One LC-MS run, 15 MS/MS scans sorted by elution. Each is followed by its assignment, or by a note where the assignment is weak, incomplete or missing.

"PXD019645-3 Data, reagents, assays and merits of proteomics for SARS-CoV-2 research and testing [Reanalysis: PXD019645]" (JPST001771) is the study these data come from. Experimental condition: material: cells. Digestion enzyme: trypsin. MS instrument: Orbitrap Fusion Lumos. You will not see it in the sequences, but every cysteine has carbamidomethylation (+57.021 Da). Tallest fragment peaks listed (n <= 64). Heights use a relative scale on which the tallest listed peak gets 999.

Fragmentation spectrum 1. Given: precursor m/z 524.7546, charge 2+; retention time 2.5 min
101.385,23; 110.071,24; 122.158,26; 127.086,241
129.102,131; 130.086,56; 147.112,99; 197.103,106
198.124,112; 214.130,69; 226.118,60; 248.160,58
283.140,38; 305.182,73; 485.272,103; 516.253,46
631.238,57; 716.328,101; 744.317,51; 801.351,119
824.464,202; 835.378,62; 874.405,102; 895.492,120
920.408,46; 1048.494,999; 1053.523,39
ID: GRPCCIGTK, 99%
What each peak is: {"129.102": "y1-H2O", "130.086": "y1-NH3", "147.112": "y1", "197.103": "b2-NH3", "214.130": "b2", "248.160": "y2", "305.182": "y3", "631.238": "b5", "716.328": "a6", "744.317": "b6", "801.351": "b7", "835.378": "y7", "1048.494": "precursor"}

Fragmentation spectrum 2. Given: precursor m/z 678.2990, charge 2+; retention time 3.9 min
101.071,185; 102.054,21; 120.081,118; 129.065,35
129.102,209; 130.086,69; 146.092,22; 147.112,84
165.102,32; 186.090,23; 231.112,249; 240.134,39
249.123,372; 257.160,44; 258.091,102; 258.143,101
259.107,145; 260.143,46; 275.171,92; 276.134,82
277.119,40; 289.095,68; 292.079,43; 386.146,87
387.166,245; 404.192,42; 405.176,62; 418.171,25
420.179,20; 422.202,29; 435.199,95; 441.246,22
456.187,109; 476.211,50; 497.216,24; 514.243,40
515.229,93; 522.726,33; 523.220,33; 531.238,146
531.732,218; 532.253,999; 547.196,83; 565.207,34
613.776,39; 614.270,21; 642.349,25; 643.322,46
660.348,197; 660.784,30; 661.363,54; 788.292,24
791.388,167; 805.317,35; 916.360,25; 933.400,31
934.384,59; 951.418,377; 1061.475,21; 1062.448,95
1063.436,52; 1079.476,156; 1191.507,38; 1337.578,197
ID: EFQCMKPCQK, 99%
What each peak is: {"101.071": "imm. Q", "102.054": "a1", "120.081": "imm. F", "129.102": "y1-H2O", "130.086": "y1-NH3", "147.112": "y1", "249.123": "a2", "257.160": "y2-H2O", "258.091": "internal-PC", "258.143": "y2-NH3", "259.107": "b2-H2O", "260.143": "internal-MK", "275.171": "y2", "276.134": "internal-FQ", "277.119": "b2", "289.095": "internal-QC", "292.079": "internal-CM", "386.146": "internal-PCQ", "387.166": "b3-H2O", "405.176": "b3", "418.171": "y3-NH3", "435.199": "y3", "476.211": "y7²⁺", "514.243": "y4-H2O", "515.229": "y4-NH3", "531.732": "y8-NH3²⁺", "532.253": "y4", "547.196": "b4-H2O", "565.207": "b4", "613.776": "y9²⁺", "643.322": "y5-NH3", "660.348": "y5", "791.388": "y6", "934.384": "y7-NH3", "951.418": "y7", "1062.448": "y8-NH3", "1079.476": "y8"}

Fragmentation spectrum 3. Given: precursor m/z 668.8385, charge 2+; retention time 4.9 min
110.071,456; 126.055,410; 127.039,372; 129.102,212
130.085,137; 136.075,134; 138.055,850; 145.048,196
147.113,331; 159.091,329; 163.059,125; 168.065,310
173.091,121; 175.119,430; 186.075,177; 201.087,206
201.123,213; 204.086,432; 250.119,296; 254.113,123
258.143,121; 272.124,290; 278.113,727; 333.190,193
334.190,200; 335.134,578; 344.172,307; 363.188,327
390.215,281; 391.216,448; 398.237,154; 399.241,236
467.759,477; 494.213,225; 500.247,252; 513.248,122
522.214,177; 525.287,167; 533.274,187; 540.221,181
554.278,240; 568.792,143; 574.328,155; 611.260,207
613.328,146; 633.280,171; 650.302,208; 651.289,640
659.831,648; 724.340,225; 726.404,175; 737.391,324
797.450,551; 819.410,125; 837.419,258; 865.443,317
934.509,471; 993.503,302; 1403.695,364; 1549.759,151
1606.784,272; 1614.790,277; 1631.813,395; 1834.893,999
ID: EAAMHALLHSEK, 99%
What each peak is: {"110.071": "imm. H", "129.102": "y1-H2O", "130.085": "y1-NH3", "147.113": "y1", "173.091": "a2", "201.087": "b2", "254.113": "b3-H2O", "258.143": "y2-H2O", "272.124": "b3", "363.188": "y3", "467.759": "y8²⁺", "500.247": "y4", "522.214": "b5-H2O", "533.274": "y9²⁺", "540.221": "b5", "568.792": "y10²⁺", "611.260": "b6", "613.328": "y5", "659.831": "precursor-H2O²⁺", "724.340": "b7", "726.404": "y6", "797.450": "y7", "819.410": "b8-H2O", "837.419": "b8", "934.509": "y8"}

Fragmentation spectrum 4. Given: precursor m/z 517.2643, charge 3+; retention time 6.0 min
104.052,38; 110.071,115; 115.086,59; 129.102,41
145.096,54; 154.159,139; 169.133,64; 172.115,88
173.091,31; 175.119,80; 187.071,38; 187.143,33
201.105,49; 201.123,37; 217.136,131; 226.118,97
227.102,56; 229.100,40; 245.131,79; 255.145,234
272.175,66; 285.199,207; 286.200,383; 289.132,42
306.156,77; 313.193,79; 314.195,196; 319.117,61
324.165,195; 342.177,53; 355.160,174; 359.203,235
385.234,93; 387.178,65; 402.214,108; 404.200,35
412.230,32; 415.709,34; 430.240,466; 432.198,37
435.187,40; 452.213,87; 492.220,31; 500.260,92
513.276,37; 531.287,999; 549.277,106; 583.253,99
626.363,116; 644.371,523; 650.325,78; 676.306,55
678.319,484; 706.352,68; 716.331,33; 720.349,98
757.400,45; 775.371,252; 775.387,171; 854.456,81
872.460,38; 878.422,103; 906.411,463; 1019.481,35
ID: VSHPQEPMLTASPR, 99%
What each peak is: {"104.052": "imm. M", "110.071": "imm. H", "145.096": "internal-TA-CO", "173.091": "internal-TA", "175.119": "y1", "201.105": "internal-PM-CO", "217.136": "internal-ML-CO", "226.118": "internal-PQ", "227.102": "internal-EP", "229.100": "internal-PM", "245.131": "internal-ML", "255.145": "y2-NH3", "272.175": "y2", "306.156": "b3-H2O", "324.165": "b3", "342.177": "y3-NH3", "355.160": "internal-PQE", "359.203": "y3", "412.230": "y4-H2O", "430.240": "y4", "452.213": "internal-PQEP", "492.220": "internal-HPQE", "513.276": "y5-H2O", "531.287": "y5", "549.277": "b5", "583.253": "internal-PQEPM", "626.363": "y6-H2O", "644.371": "y6", "650.325": "a6", "678.319": "b6", "757.400": "y7-H2O", "775.371": "b7", "775.387": "precursor²⁺", "854.456": "y8-H2O", "872.460": "y8", "878.422": "a8", "906.411": "b8"}

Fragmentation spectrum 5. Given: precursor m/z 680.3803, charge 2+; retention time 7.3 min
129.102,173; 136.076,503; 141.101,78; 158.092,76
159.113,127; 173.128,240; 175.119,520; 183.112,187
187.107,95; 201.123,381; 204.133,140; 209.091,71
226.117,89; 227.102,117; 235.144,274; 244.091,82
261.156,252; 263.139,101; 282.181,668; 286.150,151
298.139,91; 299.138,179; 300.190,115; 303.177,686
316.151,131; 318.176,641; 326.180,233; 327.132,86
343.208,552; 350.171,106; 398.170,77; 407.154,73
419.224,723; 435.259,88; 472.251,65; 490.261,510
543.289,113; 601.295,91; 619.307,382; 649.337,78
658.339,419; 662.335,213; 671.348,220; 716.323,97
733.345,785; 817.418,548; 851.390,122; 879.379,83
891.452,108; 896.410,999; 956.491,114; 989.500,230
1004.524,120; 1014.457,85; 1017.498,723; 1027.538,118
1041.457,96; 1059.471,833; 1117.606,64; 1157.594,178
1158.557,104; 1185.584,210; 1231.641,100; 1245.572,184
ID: KNILAEELSTNK, 90%
What each peak is: {"129.102": "y1-H2O", "226.117": "b2-NH3", "261.156": "y2", "891.452": "y8", "1004.524": "y9", "1117.606": "y10", "1231.641": "y11"}

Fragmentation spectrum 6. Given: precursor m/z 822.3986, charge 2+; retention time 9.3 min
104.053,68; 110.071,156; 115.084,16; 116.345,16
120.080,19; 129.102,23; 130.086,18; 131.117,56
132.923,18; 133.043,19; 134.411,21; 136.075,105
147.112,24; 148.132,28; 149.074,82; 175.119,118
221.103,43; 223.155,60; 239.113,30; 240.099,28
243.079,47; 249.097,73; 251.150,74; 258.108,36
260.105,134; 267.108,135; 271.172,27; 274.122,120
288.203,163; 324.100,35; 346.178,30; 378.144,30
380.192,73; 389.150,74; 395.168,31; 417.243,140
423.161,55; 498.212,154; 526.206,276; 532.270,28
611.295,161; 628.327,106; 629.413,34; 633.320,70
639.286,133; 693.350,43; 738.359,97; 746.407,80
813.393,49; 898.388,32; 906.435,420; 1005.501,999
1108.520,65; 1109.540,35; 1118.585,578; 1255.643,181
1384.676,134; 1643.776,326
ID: MQEHIVCLTDEIR, 99%
What each peak is: {"104.053": "imm. M", "110.071": "imm. H", "133.043": "imm. C(cam)", "175.119": "y1", "223.155": "internal-HI-CO", "239.113": "internal-EH-CO", "240.099": "internal-QE-H2O", "243.079": "b2-NH3", "249.097": "internal-EH-H2O", "251.150": "internal-HI", "258.108": "internal-QE", "260.105": "b2", "267.108": "internal-EH", "271.172": "y2-NH3", "274.122": "internal-CL", "288.203": "y2", "380.192": "internal-EHI", "389.150": "b3", "395.168": "internal-QEH", "417.243": "y3", "498.212": "a4", "526.206": "b4", "532.270": "y4", "611.295": "a5", "628.327": "y10²⁺", "633.320": "y5", "639.286": "b5", "738.359": "b6", "746.407": "y6", "813.393": "precursor-H2O²⁺", "898.388": "b7", "906.435": "y7", "1005.501": "y8", "1118.585": "y9", "1255.643": "y10", "1384.676": "y11", "1643.776": "precursor"}

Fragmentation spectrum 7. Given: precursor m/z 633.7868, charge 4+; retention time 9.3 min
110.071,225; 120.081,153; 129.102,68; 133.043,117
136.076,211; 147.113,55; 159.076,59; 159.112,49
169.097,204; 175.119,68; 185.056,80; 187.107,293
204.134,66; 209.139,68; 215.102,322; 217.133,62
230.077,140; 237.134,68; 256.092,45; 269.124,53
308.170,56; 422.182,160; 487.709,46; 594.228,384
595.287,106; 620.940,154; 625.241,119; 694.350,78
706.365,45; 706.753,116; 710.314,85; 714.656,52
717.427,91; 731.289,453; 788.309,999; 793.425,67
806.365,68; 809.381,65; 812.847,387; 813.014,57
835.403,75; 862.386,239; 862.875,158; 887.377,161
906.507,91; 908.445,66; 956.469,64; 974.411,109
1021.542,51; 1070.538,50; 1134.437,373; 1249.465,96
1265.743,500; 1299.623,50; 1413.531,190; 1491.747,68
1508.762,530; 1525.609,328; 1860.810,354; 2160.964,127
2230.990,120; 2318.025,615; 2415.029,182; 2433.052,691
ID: VDSAEGLHVVLYDCSVGHGDCSR, 99%
What each peak is: {"110.071": "imm. H", "133.043": "imm. C(cam)", "136.076": "imm. Y", "159.076": "internal-SA", "175.119": "y1", "187.107": "a2", "209.139": "internal-HV-CO", "215.102": "b2", "237.134": "internal-HV", "308.170": "internal-GLH", "422.182": "y3", "487.709": "y9²⁺", "594.228": "y5", "620.940": "y16³⁺", "625.241": "y11²⁺", "731.289": "y6", "788.309": "y7", "809.381": "b8", "812.847": "y14²⁺", "862.386": "y15²⁺", "887.377": "y8", "908.445": "b9", "974.411": "y9", "1134.437": "y10", "1249.465": "y11", "1525.609": "y13", "1860.810": "y16", "2230.990": "y20", "2318.025": "y21", "2415.029": "y22-H2O", "2433.052": "y22"}

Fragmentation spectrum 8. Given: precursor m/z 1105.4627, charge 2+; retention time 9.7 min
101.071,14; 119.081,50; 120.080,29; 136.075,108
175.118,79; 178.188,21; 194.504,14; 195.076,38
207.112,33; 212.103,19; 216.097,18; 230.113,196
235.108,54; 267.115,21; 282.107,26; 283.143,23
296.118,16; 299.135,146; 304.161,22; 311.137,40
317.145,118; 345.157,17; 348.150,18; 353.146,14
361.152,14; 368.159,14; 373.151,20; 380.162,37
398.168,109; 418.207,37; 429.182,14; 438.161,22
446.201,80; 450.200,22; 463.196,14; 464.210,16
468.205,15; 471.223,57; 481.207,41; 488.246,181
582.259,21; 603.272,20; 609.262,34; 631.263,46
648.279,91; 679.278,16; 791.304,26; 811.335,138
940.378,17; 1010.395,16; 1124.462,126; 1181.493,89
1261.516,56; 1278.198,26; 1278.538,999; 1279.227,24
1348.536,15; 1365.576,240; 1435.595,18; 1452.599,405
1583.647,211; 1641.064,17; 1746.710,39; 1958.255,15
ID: TQSFYMSSPGPSEYCPSER, 99%
What each peak is: {"101.071": "imm. Q", "120.080": "imm. F", "136.075": "imm. Y", "175.118": "y1", "207.112": "internal-SF-CO", "212.103": "b2-H2O", "216.097": "internal-QS", "230.113": "b2", "235.108": "internal-SF", "283.143": "internal-FY-CO", "299.135": "b3-H2O", "304.161": "y2", "311.137": "internal-FY", "317.145": "b3", "380.162": "internal-SFY-H2O", "398.168": "internal-SFY", "446.201": "b4-H2O", "464.210": "b4", "468.205": "internal-PGPSE", "471.223": "y4-NH3", "488.246": "y4", "609.262": "b5-H2O", "648.279": "y5", "811.335": "y6", "940.378": "y7", "1010.395": "y8-NH3", "1124.462": "y9", "1181.493": "y10", "1261.516": "y11-NH3", "1278.538": "y11", "1348.536": "y12-NH3", "1365.576": "y12", "1435.595": "y13-NH3", "1452.599": "y13", "1583.647": "y14", "1746.710": "y15"}

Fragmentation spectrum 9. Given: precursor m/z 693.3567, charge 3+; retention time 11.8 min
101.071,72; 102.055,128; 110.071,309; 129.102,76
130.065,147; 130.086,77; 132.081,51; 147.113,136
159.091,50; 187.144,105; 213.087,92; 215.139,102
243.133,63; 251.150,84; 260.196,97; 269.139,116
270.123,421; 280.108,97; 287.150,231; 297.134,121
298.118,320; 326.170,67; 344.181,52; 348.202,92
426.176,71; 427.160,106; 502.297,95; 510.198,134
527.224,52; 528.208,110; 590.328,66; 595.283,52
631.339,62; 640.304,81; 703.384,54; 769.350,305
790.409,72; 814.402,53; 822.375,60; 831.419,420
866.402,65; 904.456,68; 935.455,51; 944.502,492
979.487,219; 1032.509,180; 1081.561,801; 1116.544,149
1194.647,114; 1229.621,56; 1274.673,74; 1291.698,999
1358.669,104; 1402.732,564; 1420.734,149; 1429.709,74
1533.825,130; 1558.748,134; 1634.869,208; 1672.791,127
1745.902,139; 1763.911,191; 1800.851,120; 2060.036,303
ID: QWETLEPLHLEAENQIK, 99%
What each peak is: {"101.071": "a1", "102.055": "imm. E", "110.071": "imm. H", "129.102": "y1-H2O", "130.086": "y1-NH3", "147.113": "y1", "159.091": "imm. W", "187.144": "internal-TL-CO", "215.139": "internal-TL", "243.133": "internal-LE", "251.150": "internal-LH", "260.196": "y2", "287.150": "a2", "297.134": "b2-H2O", "298.118": "b2-NH3", "326.170": "internal-ETL-H2O", "344.181": "internal-ETL", "348.202": "internal-PLH", "426.176": "b3-H2O", "427.160": "b3-NH3", "502.297": "y4", "527.224": "b4-H2O", "528.208": "b4-NH3", "590.328": "internal-PLHLE", "631.339": "y5", "640.304": "b5-H2O", "769.350": "b6-H2O", "831.419": "y7", "866.402": "b7-H2O", "944.502": "y8", "979.487": "b8-H2O", "1081.561": "y9", "1116.544": "b9-H2O", "1194.647": "y10", "1229.621": "b10-H2O", "1274.673": "y11-NH3", "1291.698": "y11", "1358.669": "b11-H2O", "1402.732": "y12-H2O", "1420.734": "y12", "1429.709": "b12-H2O", "1533.825": "y13", "1558.748": "b13-H2O", "1634.869": "y14", "1672.791": "b14-H2O", "1745.902": "y15-H2O", "1763.911": "y15", "1800.851": "b15-H2O"}

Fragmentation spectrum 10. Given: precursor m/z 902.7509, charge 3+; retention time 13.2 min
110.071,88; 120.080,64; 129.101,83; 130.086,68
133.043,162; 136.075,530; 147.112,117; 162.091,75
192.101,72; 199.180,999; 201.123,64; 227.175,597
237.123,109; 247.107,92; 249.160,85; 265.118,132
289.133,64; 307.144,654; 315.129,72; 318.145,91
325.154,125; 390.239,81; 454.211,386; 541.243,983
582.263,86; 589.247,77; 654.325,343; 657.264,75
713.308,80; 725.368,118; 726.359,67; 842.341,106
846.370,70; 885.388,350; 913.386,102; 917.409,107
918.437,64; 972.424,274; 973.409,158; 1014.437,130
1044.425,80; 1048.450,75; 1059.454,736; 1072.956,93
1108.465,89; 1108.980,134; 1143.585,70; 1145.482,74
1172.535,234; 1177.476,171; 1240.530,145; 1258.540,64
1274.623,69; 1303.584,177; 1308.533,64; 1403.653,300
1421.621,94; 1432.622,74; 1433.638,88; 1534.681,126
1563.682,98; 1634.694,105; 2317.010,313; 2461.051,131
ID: LLYTAGQSTHAMEMLSSCAISFCK, 99%
What each peak is: {"110.071": "imm. H", "120.080": "imm. F", "129.101": "y1-H2O", "130.086": "y1-NH3", "133.043": "imm. C(cam)", "136.075": "imm. Y", "147.112": "y1", "199.180": "a2", "201.123": "internal-LS", "227.175": "b2", "237.123": "internal-YT-CO", "247.107": "internal-YT-H2O", "265.118": "internal-YT", "289.133": "y2-H2O", "307.144": "y2", "390.239": "b3", "454.211": "y3", "541.243": "y4", "654.325": "y5", "725.368": "y6", "885.388": "y7", "972.424": "y8", "1059.454": "y9", "1072.956": "y19²⁺", "1108.465": "y20²⁺", "1143.585": "b11", "1172.535": "y10", "1240.530": "y22²⁺", "1274.623": "b12", "1303.584": "y11", "1403.653": "b13", "1432.622": "y12", "1534.681": "b14", "1563.682": "y13", "1634.694": "y14", "2317.010": "y21"}

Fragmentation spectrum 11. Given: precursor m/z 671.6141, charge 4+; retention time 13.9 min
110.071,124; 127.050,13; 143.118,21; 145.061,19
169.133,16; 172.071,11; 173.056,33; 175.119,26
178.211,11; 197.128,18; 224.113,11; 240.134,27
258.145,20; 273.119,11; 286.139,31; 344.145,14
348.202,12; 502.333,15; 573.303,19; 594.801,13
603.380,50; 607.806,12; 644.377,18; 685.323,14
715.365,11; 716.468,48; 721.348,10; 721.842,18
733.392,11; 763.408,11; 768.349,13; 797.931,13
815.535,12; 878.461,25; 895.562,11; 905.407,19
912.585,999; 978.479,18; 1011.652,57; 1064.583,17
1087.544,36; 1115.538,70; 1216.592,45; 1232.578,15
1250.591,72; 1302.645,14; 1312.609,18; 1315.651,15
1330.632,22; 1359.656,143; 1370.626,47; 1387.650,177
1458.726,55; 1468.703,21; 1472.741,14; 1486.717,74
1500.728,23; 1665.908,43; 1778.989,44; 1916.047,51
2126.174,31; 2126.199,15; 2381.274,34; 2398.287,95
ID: DGLGNTPLHLAACTNHVPVITTLLR, 99%
What each peak is: {"110.071": "imm. H", "145.061": "a2", "169.133": "internal-VP-CO", "172.071": "internal-GN", "173.056": "b2", "175.119": "y1", "197.128": "internal-VP", "258.145": "a3", "273.119": "internal-GNT", "286.139": "b3", "348.202": "internal-PLH", "502.333": "y4", "603.380": "y5", "716.468": "y6", "797.931": "y14²⁺", "815.535": "y7", "895.562": "y8-NH3", "912.585": "y8", "1011.652": "y9", "1665.908": "y15", "1778.989": "y16", "1916.047": "y17", "2126.199": "y19", "2381.274": "y22-NH3", "2398.287": "y22"}

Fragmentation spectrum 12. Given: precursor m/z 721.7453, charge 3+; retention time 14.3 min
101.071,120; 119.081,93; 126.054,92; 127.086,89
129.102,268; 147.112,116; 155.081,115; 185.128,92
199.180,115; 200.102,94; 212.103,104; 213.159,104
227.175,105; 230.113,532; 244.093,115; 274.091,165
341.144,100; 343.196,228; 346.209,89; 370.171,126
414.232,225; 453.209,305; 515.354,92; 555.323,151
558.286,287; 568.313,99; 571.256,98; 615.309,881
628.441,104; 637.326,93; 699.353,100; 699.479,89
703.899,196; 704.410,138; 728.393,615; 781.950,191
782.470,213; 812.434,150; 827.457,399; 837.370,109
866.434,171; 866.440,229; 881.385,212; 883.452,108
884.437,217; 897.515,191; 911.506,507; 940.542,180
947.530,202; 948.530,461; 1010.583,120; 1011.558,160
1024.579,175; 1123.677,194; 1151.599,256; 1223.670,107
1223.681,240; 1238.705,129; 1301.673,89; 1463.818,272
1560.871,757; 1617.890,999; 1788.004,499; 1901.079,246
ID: LVKPCALEIAQIVLGPDAQK, 99%
What each peak is: {"101.071": "imm. Q", "129.102": "y1-H2O", "147.112": "y1", "213.159": "b2", "341.144": "internal-GPDA", "346.209": "y3", "414.232": "y8²⁺", "558.286": "y5", "571.256": "internal-PCALE", "615.309": "y6", "728.393": "y7", "782.470": "b7", "827.457": "y8", "911.506": "b8", "940.542": "y9", "1024.579": "b9", "1223.681": "b11"}
Apparently also in the isolation window: TQIAPGSQTVLGIGPGPADLIDKVTGHLK, charge 4, m/z 721.65; its peaks: b2 230.113, b3 343.196, y5 555.323, y8 897.515, y10 1123.677, y11 1238.705, y14 1463.818, y15 1560.871, y16 1617.890, y18 1788.004, y19 1901.079

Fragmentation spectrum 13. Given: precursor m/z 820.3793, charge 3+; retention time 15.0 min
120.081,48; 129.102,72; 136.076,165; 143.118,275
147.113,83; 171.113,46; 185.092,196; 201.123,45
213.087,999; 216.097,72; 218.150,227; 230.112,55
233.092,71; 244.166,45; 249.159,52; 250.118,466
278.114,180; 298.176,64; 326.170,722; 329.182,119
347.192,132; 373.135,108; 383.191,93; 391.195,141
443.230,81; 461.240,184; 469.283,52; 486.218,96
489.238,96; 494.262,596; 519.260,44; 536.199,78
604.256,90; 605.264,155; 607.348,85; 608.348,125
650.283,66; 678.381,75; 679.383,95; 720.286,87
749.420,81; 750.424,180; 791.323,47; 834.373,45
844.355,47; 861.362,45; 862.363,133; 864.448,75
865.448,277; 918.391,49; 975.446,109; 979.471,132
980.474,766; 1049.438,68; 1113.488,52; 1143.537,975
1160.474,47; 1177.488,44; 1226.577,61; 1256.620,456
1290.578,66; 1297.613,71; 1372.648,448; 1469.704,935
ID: NYISQYSEIAIQMMMHM(ox)QPK, 80% / NYISQYSEIAIQMMM(ox)HMQPK, 5%
Same sequence; the site is what is uncertain.
What each peak is (top candidate): {"129.102": "y1-H2O", "136.076": "imm. Y", "147.113": "y1", "244.166": "y2", "250.118": "a2", "278.114": "b2", "391.195": "b3", "519.260": "y4", "918.391": "y7", "1049.438": "y8", "1160.474": "y9-NH3", "1177.488": "y9", "1226.577": "y10-CH4SO", "1290.578": "y10", "1297.613": "y11-CH4SO"}

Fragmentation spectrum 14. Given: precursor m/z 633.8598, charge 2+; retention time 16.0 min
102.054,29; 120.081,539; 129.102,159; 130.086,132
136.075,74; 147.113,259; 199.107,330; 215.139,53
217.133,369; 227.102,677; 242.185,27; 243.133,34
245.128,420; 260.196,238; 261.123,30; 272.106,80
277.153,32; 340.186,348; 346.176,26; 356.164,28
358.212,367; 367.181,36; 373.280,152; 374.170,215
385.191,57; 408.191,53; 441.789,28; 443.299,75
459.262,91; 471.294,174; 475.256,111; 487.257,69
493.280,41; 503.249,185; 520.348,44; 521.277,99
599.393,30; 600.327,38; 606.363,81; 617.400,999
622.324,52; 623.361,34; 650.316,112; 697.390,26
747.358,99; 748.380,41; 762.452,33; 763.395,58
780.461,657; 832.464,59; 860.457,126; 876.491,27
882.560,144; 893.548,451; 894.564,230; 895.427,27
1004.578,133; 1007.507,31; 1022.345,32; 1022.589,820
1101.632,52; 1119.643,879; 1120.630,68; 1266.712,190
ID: FPELYPFLLK, 99%
What each peak is: {"102.054": "imm. E", "120.081": "imm. F", "129.102": "y1-H2O", "130.086": "y1-NH3", "136.075": "imm. Y", "147.113": "y1", "199.107": "internal-PE-CO", "215.139": "internal-EL-CO", "217.133": "a2", "227.102": "internal-PE", "242.185": "y2-H2O", "243.133": "internal-EL", "245.128": "b2", "260.196": "y2", "261.123": "internal-YP", "277.153": "internal-LY", "340.186": "internal-PEL", "346.176": "a3", "356.164": "b3-H2O", "358.212": "internal-PFL", "373.280": "y3", "374.170": "b3", "408.191": "internal-YPF", "459.262": "a4", "471.294": "internal-PFLL", "487.257": "b4", "503.249": "internal-PELY", "520.348": "y4", "521.277": "internal-LYPF", "617.400": "y5", "622.324": "a5", "650.316": "b5", "780.461": "y6", "893.548": "y7", "1004.578": "y8-H2O", "1022.589": "y8", "1101.632": "y9-H2O", "1119.643": "y9", "1266.712": "precursor"}

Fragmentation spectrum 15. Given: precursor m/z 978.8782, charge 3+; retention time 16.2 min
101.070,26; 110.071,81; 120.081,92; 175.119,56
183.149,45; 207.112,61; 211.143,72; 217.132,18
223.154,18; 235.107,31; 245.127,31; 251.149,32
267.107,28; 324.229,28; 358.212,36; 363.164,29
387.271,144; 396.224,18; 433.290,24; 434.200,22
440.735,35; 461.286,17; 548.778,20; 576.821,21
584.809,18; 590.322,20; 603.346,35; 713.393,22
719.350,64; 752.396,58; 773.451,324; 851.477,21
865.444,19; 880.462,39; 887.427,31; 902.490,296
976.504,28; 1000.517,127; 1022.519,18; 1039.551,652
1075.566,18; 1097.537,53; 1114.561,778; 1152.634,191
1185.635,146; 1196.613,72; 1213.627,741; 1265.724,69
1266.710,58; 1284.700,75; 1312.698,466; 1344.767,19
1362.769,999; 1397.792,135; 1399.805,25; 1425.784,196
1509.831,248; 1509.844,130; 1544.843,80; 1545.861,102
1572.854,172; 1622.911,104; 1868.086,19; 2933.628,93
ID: SFQAERPALNVVIFPLLHEGLTDVIR, 99%
What each peak is: {"101.070": "imm. Q", "110.071": "imm. H", "120.081": "imm. F", "175.119": "y1", "183.149": "internal-PL-CO", "207.112": "a2", "211.143": "internal-PL", "217.132": "internal-FP-CO", "223.154": "internal-LH-CO", "235.107": "b2", "245.127": "internal-FP", "251.149": "internal-LH", "267.107": "internal-HE", "324.229": "internal-PLL", "358.212": "internal-IFP", "363.164": "b3", "387.271": "y3", "396.224": "internal-PALN", "434.200": "b4", "461.286": "internal-PLLH", "548.778": "b10-H2O²⁺", "576.821": "y10²⁺", "603.346": "y5", "713.393": "b13²⁺", "719.350": "b6", "773.451": "y7", "887.427": "b8", "902.490": "y8", "1000.517": "b9", "1022.519": "y9-NH3", "1039.551": "y9", "1097.537": "b10-NH3", "1114.561": "b10", "1152.634": "y10", "1185.635": "a11", "1196.613": "b11-NH3", "1213.627": "b11", "1265.724": "y11", "1284.700": "a12", "1312.698": "b12", "1344.767": "y12-H2O", "1362.769": "y12", "1397.792": "a13", "1425.784": "b13", "1509.844": "y13", "1572.854": "b14", "1622.911": "y14"}